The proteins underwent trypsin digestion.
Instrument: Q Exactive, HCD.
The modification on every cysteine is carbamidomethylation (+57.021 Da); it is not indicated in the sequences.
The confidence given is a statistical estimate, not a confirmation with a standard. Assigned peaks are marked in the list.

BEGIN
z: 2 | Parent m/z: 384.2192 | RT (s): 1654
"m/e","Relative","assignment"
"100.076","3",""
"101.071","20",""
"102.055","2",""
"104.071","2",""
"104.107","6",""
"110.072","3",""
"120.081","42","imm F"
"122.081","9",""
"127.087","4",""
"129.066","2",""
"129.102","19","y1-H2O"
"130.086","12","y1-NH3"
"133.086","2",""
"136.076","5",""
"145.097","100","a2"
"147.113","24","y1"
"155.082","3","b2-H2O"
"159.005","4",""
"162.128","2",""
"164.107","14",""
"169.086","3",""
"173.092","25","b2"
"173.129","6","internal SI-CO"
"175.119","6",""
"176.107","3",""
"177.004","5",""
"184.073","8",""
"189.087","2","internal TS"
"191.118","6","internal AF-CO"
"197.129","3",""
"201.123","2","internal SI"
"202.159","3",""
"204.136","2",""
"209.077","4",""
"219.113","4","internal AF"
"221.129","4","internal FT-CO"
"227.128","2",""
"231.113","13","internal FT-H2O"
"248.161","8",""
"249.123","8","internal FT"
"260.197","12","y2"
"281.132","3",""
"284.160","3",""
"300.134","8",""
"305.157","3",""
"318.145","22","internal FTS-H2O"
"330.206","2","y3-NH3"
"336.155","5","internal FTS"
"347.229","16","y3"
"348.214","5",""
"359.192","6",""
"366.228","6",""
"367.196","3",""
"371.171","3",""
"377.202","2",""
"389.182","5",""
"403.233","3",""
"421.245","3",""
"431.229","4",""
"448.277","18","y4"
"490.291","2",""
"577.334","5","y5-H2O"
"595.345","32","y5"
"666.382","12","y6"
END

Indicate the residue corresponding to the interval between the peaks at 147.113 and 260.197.
Difference 113.084, in line with leucine or isoleucine (L/I) (residue mass 113.084).

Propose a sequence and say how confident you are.
TAFTSIK
Confidence: 99%